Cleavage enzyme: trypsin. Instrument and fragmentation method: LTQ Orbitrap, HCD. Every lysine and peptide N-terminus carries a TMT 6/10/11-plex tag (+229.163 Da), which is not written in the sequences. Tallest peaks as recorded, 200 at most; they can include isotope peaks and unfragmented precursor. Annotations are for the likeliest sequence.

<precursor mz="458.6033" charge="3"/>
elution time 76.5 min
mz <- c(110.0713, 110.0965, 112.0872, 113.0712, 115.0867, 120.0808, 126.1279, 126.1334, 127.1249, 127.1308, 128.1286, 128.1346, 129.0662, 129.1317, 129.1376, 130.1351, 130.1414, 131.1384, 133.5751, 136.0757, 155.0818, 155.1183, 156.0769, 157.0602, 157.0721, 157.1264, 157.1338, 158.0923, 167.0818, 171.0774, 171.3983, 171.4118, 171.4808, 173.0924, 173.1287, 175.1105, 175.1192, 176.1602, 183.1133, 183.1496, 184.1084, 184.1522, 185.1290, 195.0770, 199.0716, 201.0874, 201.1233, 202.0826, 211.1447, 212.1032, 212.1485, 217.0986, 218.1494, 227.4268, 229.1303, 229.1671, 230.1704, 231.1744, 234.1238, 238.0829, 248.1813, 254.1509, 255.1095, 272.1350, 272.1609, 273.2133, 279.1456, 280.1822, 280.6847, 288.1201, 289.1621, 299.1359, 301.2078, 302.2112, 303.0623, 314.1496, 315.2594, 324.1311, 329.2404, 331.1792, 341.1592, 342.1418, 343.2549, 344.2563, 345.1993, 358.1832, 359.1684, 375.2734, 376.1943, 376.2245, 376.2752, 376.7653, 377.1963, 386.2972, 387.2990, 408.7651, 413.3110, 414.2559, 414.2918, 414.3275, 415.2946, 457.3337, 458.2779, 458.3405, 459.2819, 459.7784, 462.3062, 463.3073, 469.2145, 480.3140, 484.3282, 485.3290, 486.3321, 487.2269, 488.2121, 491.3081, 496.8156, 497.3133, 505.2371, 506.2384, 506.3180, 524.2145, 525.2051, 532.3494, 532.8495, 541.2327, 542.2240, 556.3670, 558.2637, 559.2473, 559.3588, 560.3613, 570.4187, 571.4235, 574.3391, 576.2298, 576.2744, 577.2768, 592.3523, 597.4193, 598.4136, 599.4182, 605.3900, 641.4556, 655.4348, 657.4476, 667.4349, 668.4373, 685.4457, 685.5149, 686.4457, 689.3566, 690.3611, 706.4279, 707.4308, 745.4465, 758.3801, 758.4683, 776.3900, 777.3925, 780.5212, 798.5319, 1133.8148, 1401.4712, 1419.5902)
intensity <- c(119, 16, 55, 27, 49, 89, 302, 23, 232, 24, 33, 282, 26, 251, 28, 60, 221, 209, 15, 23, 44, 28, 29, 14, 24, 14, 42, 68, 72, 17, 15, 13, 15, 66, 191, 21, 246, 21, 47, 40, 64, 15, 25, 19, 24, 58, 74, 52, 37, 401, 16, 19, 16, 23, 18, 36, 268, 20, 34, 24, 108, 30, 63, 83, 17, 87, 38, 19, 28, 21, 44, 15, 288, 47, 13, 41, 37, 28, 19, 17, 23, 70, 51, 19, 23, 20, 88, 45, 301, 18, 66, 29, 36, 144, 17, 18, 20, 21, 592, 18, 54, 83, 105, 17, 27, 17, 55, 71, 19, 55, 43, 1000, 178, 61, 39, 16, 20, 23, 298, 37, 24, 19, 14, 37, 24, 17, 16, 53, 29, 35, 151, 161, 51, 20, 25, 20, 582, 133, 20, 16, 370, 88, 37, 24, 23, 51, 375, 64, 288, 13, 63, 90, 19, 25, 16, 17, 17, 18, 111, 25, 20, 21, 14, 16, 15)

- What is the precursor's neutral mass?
  1372.788 Da, found by subtracting 1.00728 from the m/z and multiplying the difference by 3.

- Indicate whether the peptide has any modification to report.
  None.

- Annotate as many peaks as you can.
  112.0872 = imm R-NH3; 126.1279 = tag reporter; 126.1334 = tag reporter; 127.1249 = tag reporter; 127.1308 = tag reporter; 128.1286 = tag reporter; 128.1346 = tag reporter; 129.1317 = tag reporter; 129.1376 = tag reporter; 130.1351 = tag reporter; 130.1414 = tag reporter; 131.1384 = tag reporter; 157.1338 = int IA-CO; 158.0923 = y1-NH3; 173.0924 = int AE-CO; 173.1287 = int LS-CO; 175.1192 = y1; 183.1133 = int LS-H2O; 185.1290 = int IA; 201.0874 = int AE; 201.1233 = int LS; 202.0826 = int SN; 230.1704 = cleaved tag; 231.1744 = cleaved tag isotope; 254.1509 = int ALS-H2O; 272.1350 = y2-NH3; 272.1609 = int ALS; 273.2133 = a1; 288.1201 = int AES; 289.1621 = y2; 301.2078 = b1; 302.2112 = b1 isotope; 358.1832 = y3-H2O; 359.1684 = y3-NH3; 376.1943 = y3; 386.2972 = a2; 387.2990 = a2 isotope; 414.2918 = b2; 415.2946 = b2 isotope; 485.3290 = b3; 486.3321 = b3 isotope; 487.2269 = y4-H2O; 488.2121 = y4-NH3; 505.2371 = y4; 506.2384 = y4 isotope; 558.2637 = y5-H2O; 559.2473 = y5-NH3; 570.4187 = a4; 571.4235 = a4 isotope; 576.2744 = y5; 577.2768 = y5 isotope; 598.4136 = b4; 599.4182 = b4 isotope; 657.4476 = a5; 667.4349 = b5-H2O; 668.4373 = b5-H2O isotope; 685.4457 = b5; 686.4457 = b5 isotope; 689.3566 = y6; 690.3611 = y6 isotope; 758.3801 = y7-H2O; 776.3900 = y7; 777.3925 = y7 isotope; 780.5212 = b6-H2O; 798.5319 = b6

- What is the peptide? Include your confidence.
  1) AIALSLAESNR (0.99)

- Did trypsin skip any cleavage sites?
  Missed sites: 0.

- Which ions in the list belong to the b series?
  b1, b2, b3, b4, b5 and b6.

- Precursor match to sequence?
  The calculated value is m/z 458.6032, and the resulting error is +0.3 ppm.

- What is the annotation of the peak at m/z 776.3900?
  m/z 776.3900: y7, the last 7 residues (SLAESNR), charge 1+.